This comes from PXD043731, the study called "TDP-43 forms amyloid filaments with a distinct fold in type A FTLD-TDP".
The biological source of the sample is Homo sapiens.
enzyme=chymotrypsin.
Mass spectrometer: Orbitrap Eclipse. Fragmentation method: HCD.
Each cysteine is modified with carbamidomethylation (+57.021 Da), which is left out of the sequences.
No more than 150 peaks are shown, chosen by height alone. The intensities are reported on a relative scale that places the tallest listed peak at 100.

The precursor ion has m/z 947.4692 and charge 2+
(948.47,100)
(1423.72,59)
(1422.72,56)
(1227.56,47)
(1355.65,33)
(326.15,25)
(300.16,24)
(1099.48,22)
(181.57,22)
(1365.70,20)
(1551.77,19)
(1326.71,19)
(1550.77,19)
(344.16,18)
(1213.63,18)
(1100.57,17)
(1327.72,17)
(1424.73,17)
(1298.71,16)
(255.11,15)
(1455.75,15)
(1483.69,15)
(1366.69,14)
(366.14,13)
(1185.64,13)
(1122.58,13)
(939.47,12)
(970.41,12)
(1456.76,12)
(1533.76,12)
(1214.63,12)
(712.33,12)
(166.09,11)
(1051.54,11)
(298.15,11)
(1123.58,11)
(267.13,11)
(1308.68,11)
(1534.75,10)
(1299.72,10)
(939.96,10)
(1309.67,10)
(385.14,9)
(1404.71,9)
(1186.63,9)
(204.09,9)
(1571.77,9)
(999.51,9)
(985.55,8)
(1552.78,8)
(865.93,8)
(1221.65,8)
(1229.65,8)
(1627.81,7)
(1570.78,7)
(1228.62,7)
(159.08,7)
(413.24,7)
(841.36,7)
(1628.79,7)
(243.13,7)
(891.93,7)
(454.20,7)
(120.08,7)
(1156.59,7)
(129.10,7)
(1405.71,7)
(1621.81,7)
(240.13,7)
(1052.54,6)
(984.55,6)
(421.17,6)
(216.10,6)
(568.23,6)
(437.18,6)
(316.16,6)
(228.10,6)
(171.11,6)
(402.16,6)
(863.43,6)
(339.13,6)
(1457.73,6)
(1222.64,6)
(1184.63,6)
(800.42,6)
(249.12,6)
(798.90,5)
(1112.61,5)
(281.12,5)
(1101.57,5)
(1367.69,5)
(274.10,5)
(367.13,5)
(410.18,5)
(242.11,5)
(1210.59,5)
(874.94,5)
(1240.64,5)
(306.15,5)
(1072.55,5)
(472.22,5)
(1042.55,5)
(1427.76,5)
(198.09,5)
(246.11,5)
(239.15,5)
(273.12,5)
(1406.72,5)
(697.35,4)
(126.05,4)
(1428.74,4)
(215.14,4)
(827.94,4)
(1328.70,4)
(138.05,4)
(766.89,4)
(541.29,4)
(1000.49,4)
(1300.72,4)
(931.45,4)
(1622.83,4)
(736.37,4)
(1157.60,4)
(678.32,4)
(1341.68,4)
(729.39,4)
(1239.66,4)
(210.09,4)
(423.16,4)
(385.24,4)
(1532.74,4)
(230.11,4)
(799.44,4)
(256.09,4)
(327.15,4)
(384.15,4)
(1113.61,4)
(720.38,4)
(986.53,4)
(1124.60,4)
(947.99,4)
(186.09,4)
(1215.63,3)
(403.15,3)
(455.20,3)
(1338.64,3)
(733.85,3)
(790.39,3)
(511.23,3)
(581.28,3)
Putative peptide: GGTGAQGGSVARTLLEDGTF
Probability correct: 0.99
Alternative assignments: n/a
Modified residues: none
Intensity explained: 46%
Backbone bonds with an ion: 16 of 19
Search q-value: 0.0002
Taxon: Homo sapiens
Order taken from the database: G1-T3, T13-L14
Annotated peaks:
* 1423.72 = y14 M+1
* 1422.72 = y14
* 326.15 = b5-H2O
* 1365.70 = y13
* 1551.77 = y15 M+1
* 1326.71 = b15
* 1550.77 = y15
* 344.16 = b5
* 1213.63 = b14
* 1327.72 = b15 M+1
* 1424.73 = y14 M+2
* 1298.71 = a15
* 255.11 = b4-H2O
* 1455.75 = b16
* 1366.69 = y13 M+1
* 1185.64 = a14
* 1122.58 = y10
* 1456.76 = b16 M+1
* 1533.76 = y15-NH3
* 1214.63 = b14 M+1
* 166.09 = y1
* 1051.54 = y9
* 1123.58 = y10 M+1
* 267.13 = y2
* 1308.68 = y12
* 1299.72 = a15 M+1
* 1404.71 = y14-H2O
* 999.51 = b12
* 1552.78 = y15 M+2
* 1221.65 = y11
* 1627.81 = b18
* 1570.78 = b17
* 454.20 = b6-H2O
* 120.08 = Imm-F
* 1405.71 = y14-H2O M+1
* 1621.81 = y16
* 1052.54 = y9 M+1
* 421.17 = y4-H2O
* 216.10 = b3
* 568.23 = y5
* 316.16 = a5
* 249.12 = y2-H2O
* 1367.69 = y13 M+2
* 274.10 = internal-DGT
* 306.15 = y3-H2O
* 472.22 = b6
* 1427.76 = a16
* 198.09 = b3-H2O
* 273.12 = b4
* 1406.72 = y14-H2O M+2
* 766.89 = y15-H2O++
* 1300.72 = a15 M+2
* 230.11 = internal-TGA
* 256.09 = internal-DGT-H2O
* 327.15 = b5-H2O M+1
* 1215.63 = b14 M+2
* 403.15 = internal-EDGT
* 455.20 = b6-NH3
* 511.23 = b7-H2O